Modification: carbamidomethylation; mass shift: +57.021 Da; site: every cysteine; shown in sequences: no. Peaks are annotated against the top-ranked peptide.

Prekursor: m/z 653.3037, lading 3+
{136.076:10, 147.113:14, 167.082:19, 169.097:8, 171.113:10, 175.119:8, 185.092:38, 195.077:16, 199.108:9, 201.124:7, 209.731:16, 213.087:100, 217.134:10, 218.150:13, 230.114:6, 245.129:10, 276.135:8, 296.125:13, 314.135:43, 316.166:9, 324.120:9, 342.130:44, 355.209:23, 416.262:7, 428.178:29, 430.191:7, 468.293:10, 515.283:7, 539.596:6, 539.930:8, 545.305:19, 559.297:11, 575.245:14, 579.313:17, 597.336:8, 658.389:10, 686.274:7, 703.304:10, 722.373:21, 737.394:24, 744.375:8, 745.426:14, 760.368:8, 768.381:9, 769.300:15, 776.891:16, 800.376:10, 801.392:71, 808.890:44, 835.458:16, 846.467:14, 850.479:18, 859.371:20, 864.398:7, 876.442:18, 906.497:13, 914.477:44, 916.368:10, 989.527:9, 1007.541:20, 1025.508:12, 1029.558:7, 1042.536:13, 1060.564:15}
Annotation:
147.113,y1
218.150,y2
355.209,y3
468.293,y4
597.336,y5
744.375,y6
801.392,y7
914.477,y8
1042.536,y9
760.368,y13 2+
808.890,y14 2+
539.596,y14 3+
213.087,b2
342.130,b3
769.300,b7
916.368,b8
201.124,y2-NH3
737.394,y7-CH4SO
850.479,y8-CH4SO
1025.508,y9-NH3
776.891,y14-CH4SO 2+
800.376,y14-NH3 2+
195.077,b2-H2O
324.120,b3-H2O
185.092,a2
314.135,a3
171.113,LG internal
199.108,PT internal
276.135,FQ internal
428.178,PTDN internal
575.245,PTDNF internal
703.304,PTDNFQ internal
539.930,y14 3+ iso1
Proposed sequence: (+26)-EGEPTDNFQLGM(ox)ELHAK
Reliability: 90%
Other candidates: nothing close
Mods: an acetaldehyde adduct on the N-terminus and oxidation on M12 | Calculated mass: 1956.8887 Da | Error: +0.3 ppm | Bonds covered: 13 of 16 | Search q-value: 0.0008 | Precursor neutral mass: 1956.889 Da | Stretches of unproven order: E1-G2, T5-N7

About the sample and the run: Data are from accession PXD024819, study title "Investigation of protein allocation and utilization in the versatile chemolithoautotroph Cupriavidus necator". The sample comes from Cupriavidus necator H16. The sample: strain: H16 (DSM 428); genome: GCA_000009285.2; material: whole cells; setting: chemostat steady state; medium: minimal medium, ammonium limitation (fructose carbon source); dilution rate: 0.25 per hour. The proteins were cleaved with trypsin. Fragmentation by HCD; spectra measured on Q Exactive HF.